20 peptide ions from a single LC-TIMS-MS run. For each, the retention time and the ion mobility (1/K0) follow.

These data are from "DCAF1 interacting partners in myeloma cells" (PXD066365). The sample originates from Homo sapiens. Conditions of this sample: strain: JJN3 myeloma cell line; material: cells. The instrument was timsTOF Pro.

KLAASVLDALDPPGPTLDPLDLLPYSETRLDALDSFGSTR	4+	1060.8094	114.5	1.095
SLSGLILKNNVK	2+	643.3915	59.4	0.986
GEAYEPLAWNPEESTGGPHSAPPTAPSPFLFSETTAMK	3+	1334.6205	102.2	1.184
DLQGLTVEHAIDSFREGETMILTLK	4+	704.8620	112.4	0.912
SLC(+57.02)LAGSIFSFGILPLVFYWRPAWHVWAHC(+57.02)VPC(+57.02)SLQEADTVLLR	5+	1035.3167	103.7	1.109
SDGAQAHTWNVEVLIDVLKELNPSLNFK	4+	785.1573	116.3	0.965
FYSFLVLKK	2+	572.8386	78.1	0.891
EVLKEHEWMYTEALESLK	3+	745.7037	89.6	0.941
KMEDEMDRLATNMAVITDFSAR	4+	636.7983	99.3	0.892
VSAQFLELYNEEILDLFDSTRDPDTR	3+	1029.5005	113.1	1.180
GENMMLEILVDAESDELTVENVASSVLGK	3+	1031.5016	119.1	1.080
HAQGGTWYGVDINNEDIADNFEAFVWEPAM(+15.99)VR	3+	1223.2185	110.5	1.123
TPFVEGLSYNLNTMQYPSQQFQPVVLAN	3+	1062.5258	110.7	1.108
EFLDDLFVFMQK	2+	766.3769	114.2	1.034
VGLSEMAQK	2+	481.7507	43.9	0.800
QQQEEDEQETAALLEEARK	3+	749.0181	67.7	0.982
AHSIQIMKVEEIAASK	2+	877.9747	62.3	1.107
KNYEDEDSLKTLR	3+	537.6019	43.6	0.845
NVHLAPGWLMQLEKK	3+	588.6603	82.1	0.890
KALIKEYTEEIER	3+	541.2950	55.1	0.812